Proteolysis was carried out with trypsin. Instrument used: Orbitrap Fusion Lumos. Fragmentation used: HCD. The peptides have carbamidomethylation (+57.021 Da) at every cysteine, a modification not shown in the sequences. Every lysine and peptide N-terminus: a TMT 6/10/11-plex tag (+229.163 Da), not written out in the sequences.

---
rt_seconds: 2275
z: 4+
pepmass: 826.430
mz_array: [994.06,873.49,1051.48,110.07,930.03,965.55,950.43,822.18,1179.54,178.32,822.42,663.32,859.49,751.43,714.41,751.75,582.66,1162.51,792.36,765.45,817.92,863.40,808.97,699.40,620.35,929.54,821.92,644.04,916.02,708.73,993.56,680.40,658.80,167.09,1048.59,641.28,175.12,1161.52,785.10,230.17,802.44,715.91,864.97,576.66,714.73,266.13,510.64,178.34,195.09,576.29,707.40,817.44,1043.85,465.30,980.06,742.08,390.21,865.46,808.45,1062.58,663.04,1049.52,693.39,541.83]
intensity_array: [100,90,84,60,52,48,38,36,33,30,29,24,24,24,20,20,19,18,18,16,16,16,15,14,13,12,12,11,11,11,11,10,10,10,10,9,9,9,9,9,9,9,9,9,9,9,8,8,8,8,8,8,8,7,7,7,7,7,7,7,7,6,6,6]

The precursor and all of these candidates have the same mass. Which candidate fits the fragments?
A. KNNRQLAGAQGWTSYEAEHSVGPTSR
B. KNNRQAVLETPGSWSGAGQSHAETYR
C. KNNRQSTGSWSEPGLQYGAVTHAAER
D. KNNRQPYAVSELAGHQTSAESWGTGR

Candidate D, KNNRQPYAVSELAGHQTSAESWGTGR.

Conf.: 99%
Annotation:
175.12  y1
390.21  y4
576.29  y5
663.32  y6
792.36  y7
863.40  y8
950.43  y9
1051.48  y10
1179.54  y11
658.80  y12(2+)
680.40  b7(2+)
715.91  b8(2+)
765.45  b9(2+)
510.64  b9(3+)
808.97  b10(2+)
873.49  b11(2+)
582.66  b11(3+)
930.03  b12(2+)
620.35  b12(3+)
965.55  b13(2+)
644.04  b13(3+)
994.06  b14(2+)
663.04  b14(3+)
1062.58  b15(2+)
708.73  b15(3+)
785.10  b17(3+)
1161.52  y11-H2O
1162.51  y11-NH3
541.83  b5-NH3(2+)
707.40  b8-NH3(2+)
864.97  b11-NH3(2+)
821.92  prec-H2O(4+)
822.18  prec-NH3(4+)
167.09  int GH-CO
195.09  int GH
266.13  int HQ
110.07  imm(H)
230.17  intact tag
822.42  prec-NH3(4+) 13C